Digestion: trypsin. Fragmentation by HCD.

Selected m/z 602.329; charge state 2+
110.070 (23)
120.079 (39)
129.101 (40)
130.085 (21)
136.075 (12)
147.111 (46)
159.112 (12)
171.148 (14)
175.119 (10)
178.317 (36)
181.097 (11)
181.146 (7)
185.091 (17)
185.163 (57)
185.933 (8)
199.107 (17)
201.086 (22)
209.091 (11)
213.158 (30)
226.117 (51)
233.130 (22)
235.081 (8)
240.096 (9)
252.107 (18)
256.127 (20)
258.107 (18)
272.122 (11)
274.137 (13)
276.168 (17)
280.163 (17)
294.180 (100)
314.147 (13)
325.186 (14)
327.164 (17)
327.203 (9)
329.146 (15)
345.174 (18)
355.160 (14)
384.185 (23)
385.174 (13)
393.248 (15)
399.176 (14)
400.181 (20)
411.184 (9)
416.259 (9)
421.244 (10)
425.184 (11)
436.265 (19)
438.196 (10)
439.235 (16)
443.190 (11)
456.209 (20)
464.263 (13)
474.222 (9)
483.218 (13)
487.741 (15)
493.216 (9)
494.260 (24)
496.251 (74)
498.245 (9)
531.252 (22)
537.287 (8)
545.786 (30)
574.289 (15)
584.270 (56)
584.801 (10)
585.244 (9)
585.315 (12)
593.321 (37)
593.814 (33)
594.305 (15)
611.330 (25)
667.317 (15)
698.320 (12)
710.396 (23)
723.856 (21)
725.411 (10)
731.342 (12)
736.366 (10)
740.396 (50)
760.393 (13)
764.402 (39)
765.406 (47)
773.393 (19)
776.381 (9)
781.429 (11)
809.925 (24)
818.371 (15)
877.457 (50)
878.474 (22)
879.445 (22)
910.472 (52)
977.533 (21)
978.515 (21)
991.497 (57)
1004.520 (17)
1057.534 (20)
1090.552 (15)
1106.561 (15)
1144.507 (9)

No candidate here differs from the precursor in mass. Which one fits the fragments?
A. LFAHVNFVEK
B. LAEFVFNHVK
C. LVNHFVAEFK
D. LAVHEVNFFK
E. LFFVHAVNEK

It's C: LVNHFVAEFK.

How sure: firm
Ion assignments: 110.070 (imm H); 120.079 (imm F); 129.101 (y1-H2O); 130.085 (y1-NH3); 147.111 (y1); 185.163 (a2); 201.086 (internal AE); 213.158 (b2); 252.107 (internal NH); 276.168 (y2-H2O); 294.180 (y2); 327.203 (b3); 399.176 (internal NHF); 436.265 (a4); 439.235 (y7^2); 464.263 (b4); 487.741 (y8-NH3^2); 494.260 (y4); 496.251 (y8^2); 498.245 (internal VNHF); 545.786 (y9^2); 593.321 (y5); 593.814 (precursor-NH3^2); 594.305 (b5-NH3); 611.330 (b5); 710.396 (b6); 740.396 (y6); 764.402 (b7-NH3); 781.429 (b7); 877.457 (y7); 910.472 (b8); 991.497 (y8); 1057.534 (b9); 1090.552 (y9)